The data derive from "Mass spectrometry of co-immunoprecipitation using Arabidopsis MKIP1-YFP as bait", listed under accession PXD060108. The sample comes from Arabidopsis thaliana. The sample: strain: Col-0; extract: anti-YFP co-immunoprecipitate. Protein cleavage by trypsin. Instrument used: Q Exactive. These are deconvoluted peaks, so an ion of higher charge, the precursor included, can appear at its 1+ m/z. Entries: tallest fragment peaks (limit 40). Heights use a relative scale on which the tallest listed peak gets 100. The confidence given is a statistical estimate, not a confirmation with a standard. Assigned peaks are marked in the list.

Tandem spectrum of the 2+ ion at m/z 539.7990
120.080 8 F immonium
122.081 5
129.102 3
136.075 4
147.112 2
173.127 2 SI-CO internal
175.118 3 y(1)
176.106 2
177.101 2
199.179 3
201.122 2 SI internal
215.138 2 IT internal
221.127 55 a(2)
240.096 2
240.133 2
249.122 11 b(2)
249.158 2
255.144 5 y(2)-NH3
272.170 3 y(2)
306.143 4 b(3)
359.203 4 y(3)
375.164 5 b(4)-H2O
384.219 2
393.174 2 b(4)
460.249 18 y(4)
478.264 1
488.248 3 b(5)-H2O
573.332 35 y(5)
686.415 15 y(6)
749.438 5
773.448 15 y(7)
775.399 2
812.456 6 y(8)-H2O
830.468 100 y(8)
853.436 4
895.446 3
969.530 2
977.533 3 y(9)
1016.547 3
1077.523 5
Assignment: TFGSIITSPR (99%)
Modified residues: none; Precursor error: +1.5 ppm; Explained intensity: 85%; Bond coverage: 9 of 9; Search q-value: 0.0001; Precursor neutral mass: 1077.583 Da